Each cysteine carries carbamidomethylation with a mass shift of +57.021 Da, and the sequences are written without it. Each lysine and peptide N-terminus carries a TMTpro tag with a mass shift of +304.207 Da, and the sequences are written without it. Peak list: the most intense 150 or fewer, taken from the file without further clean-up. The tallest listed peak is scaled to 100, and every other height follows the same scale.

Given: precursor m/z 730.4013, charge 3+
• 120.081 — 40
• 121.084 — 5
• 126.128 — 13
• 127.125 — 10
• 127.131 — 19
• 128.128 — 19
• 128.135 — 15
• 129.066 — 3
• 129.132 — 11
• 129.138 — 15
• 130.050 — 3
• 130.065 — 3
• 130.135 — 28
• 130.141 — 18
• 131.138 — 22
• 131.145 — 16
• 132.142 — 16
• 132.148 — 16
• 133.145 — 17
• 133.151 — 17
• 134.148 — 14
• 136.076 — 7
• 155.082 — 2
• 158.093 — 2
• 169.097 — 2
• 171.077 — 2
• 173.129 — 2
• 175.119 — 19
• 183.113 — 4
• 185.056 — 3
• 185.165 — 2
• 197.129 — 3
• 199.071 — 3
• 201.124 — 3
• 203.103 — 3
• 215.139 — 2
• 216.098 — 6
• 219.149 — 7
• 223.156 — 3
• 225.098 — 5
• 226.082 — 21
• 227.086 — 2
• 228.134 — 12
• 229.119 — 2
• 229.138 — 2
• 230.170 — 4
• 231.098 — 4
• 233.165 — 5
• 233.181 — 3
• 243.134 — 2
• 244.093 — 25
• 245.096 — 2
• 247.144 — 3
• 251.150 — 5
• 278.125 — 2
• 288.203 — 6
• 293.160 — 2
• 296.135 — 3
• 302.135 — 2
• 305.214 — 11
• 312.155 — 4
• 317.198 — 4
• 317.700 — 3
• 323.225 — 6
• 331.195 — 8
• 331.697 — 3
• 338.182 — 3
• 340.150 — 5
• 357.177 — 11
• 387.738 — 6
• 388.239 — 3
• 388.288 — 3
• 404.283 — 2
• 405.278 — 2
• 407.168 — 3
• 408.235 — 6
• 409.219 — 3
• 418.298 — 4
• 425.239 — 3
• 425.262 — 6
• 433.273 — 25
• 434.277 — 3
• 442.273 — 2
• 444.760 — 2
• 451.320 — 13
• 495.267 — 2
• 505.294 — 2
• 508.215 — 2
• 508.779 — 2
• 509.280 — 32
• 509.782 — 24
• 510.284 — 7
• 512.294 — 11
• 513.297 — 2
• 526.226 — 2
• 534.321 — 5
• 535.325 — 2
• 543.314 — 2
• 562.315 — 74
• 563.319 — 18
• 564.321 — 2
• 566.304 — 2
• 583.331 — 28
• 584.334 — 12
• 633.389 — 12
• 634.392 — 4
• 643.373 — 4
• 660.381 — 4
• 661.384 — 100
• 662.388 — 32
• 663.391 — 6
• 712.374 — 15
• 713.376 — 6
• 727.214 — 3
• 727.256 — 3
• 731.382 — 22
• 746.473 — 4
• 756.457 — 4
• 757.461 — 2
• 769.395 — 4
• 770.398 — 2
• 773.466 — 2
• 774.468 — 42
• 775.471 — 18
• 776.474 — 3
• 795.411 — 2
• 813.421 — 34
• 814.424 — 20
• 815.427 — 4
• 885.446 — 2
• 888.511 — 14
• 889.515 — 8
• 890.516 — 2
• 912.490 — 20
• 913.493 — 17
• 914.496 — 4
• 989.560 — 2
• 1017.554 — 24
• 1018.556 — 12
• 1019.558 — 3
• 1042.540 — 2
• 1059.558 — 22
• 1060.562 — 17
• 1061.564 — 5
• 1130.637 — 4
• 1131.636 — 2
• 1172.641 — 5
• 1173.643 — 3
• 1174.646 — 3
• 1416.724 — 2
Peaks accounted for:
mz,ion
175.119,y(1) +R
288.203,y(2) +L
425.262,y(3) +H
512.294,y(4) +S
583.331,y(5) +A
712.374,y(6) +E
813.421,y(7) +T
912.490,y(8) +V
1059.558,y(9) +F
1172.641,y(10) +L
433.273,b(1) +Q
562.315,b(2) +E
661.384,b(3) +V
774.468,b(4) +I
888.511,b(5) +N
1017.554,b(6) +E
1130.637,b(7) +L
158.093,y(1)-17
408.235,y(3)-17
495.267,y(4)-17
566.304,y(5)-17
795.411,y(7)-18
1042.540,y(9)-17
643.373,b(3)-18
756.457,b(4)-18
405.278,a(1)
534.321,a(2)
633.389,a(3)
746.473,a(4)
989.560,a(6)
173.129,int(VT-28)
183.113,int(VT-18)
201.124,int(VT)
203.103,int(TE-28)
215.139,int(EL-28)
216.098,int(NE-28)
219.149,int(FV-28)
223.156,int(HL-28)
225.098,int(SH)
226.082,int(NE-18)
228.134,int(IN)
229.119,int(EV)
231.098,int(TE)
243.134,int(EL)
244.093,int(NE)
247.144,int(FV)
251.150,int(HL)
278.125,int(ASH-18)
296.135,int(ASH)
302.135,int(TEA)
338.182,int(SHL)
357.177,int(INE)
409.219,int(ASHL)
120.081,imm F
305.214,cleaved tag
126.128,reporter
127.125,reporter
127.131,reporter
128.128,reporter
128.135,reporter
129.132,reporter
129.138,reporter
130.135,reporter
130.141,reporter
131.138,reporter
131.145,reporter
132.142,reporter
132.148,reporter
133.145,reporter
133.151,reporter
134.148,reporter
121.084,imm F+i
227.086,int(NE-18)+i
229.138,int(IN)+i
245.096,int(NE)+i
434.277,b(1)+i
513.297,y(4)+i
535.325,a(2)+i
563.319,b(2)+i
564.321,b(2)+2i
584.334,y(5)+i
634.392,a(3)+i
662.388,b(3)+i
663.391,b(3)+2i
713.376,y(6)+i
757.461,b(4)-18+i
775.471,b(4)+i
776.474,b(4)+2i
814.424,y(7)+i
815.427,y(7)+2i
889.515,b(5)+i
890.516,b(5)+2i
913.493,y(8)+i
914.496,y(8)+2i
1018.556,b(6)+i
1019.558,b(6)+2i
1060.562,y(9)+i
1061.564,y(9)+2i
1131.636,b(7)+i
1173.643,y(10)+i
1174.646,y(10)+2i
Peptide candidates:
#1 QEVINELFVTEASHLR, secure, 99%
Modified residues: only the fixed ones
Molecular formula: C91[13C]7H158N24[15N]2O30
Monoisotopic mass: 2188.1813 Da
Precursor mass error: +0.4 ppm
Backbone bonds with an ion: 15 of 15
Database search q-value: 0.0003
From protein: Rho guanine nucleotide exchange factor 11 (Arhgef11, Q9ES67)
Protein positions: 744-759
Protein's organism: Rattus norvegicus
Observed mass: 2188.182 Da

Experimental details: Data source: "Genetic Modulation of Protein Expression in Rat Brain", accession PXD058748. The analysed material came from Rattus norvegicus. Sample conditions: material: whole brain. Peptides were generated by digestion with trypsin. MS2 spectra: HCD, acquired on Orbitrap Fusion.